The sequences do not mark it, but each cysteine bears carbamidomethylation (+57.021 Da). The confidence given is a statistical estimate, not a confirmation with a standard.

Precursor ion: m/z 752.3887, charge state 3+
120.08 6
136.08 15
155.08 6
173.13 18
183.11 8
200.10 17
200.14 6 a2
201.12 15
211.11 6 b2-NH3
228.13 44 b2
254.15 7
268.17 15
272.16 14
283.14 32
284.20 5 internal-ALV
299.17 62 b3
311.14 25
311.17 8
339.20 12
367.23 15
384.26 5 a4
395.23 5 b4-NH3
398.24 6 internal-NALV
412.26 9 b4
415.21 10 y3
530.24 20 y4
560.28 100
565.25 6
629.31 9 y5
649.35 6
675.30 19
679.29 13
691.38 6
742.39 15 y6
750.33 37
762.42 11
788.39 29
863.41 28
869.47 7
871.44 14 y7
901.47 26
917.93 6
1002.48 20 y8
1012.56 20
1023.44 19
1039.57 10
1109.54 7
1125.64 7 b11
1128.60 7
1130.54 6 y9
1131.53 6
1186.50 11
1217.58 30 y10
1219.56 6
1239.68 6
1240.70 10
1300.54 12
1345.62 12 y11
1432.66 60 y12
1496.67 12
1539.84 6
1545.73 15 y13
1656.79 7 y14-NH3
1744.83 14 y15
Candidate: LNALVAQISQSQMELVDHMK, 0.99
Modifications: none
Calculated mass: 2254.1450 Da
Mass error: -0.3 ppm
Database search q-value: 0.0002
Precursor neutral mass: 2254.144 Da

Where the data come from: Species in the dataset: Spodoptera frugiperda and Trichoplusia ni. Sample details: strain: High Five; material: cells; extract: tryptic peptides, high pH reversed-phase prefractionated; method: MaxQuant Andromeda peak list, HCD FTMS. Protease used: trypsin. Fragment peaks have been charge-reduced to 1+ wherever their charge could be determined.